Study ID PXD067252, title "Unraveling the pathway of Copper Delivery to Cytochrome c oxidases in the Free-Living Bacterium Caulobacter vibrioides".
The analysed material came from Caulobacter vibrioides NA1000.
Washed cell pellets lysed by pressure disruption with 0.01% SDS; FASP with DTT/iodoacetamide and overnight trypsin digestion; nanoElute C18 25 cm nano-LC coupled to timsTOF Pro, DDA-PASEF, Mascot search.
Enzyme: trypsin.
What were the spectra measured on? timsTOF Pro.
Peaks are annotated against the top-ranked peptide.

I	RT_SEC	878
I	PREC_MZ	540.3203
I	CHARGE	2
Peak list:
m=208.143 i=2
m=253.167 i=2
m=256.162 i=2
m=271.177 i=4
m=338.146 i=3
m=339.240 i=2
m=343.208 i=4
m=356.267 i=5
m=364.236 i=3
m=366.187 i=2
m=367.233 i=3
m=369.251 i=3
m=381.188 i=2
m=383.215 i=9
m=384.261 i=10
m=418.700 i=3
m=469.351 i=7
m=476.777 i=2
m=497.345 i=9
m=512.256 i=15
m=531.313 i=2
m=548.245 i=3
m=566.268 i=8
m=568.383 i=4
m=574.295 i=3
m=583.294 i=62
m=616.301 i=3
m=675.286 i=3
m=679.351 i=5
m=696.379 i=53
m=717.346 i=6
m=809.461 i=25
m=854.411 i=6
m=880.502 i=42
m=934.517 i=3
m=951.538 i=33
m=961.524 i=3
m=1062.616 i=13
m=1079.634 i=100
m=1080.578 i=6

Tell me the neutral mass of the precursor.
Mass (neutral) 1078.626 Da, computed as (m/z − 1.00728) × 2.

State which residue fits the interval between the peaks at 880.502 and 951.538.
Here the gap is 71.036, a match for alanine (A) with its residue mass of 71.037.

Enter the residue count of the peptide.
10 residues long.

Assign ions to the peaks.
383.215 y3, 512.256 y4, 583.294 y5, 696.379 y6, 809.461 y7, 880.502 y8, 951.538 y9, 271.177 b3, 384.261 b4, 497.345 b5, 568.383 b6, 366.187 y3-NH3, 566.268 y5-NH3, 679.351 y6-NH3, 934.517 y9-NH3, 253.167 b3-H2O, 367.233 b4-NH3, 356.267 a4, 469.351 a5, 531.313 parent-H2O²⁺, 1079.634 parent, 338.146 internal AEH, 369.251 internal AALI

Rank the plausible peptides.
KAALIAEHAR
Est. probability: 99%

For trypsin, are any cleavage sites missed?
n = 1; after K1.